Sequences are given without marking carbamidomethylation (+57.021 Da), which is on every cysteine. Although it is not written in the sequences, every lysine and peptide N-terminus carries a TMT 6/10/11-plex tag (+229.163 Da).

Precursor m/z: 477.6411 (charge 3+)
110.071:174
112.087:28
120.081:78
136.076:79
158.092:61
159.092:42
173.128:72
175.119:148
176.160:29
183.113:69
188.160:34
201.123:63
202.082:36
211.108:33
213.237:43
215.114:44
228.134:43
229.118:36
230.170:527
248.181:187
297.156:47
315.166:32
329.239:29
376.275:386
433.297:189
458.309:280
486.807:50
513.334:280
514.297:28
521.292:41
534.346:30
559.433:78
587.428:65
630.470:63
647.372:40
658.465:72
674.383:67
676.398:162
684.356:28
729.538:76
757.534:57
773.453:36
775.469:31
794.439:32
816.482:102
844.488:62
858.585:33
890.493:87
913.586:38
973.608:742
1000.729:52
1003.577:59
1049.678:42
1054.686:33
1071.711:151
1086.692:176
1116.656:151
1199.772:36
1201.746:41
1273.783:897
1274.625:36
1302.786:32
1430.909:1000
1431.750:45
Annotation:
y1: 175.119
y4: 458.309
y6: 674.383
y7: 773.453
y8: 844.488
b1: 587.428
b2: 658.465
b3: 757.534
b4: 858.585
b5: 973.608
b6: 1086.692
b7: 1199.772
y1-NH3: 158.092
y2-NH3: 215.114
a1: 559.433
a2: 630.470
a3: 729.538
precursor: 1430.909
immonium R-NH3: 112.087
intact tag: 230.170
Peptide: KAVTDLLGR (0.99)
PTMs: only the fixed ones
Calculated mass: 1429.9022 Da
Precursor mass error: -0.5 ppm
Intensity explained: 47%
Bonds covered: 8 of 8
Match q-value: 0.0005
Source protein: Actin nucleation-promoting factor WASL (WASL, O00401)
Location: 132-140
Taxon: Homo sapiens
Neutral mass: 1429.901 Da

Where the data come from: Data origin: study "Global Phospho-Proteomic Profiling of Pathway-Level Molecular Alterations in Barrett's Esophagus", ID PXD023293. The sample was taken from Homo sapiens. Experimental condition: material: esophageal biopsy; multiplexed: Barrett's esophagus, paired adjacent normal and non-Barrett's control biopsies. Proteolysis: trypsin. The data come from Q Exactive HF-X. Where isotope peaks gave a fragment's charge, it was converted to its singly charged m/z.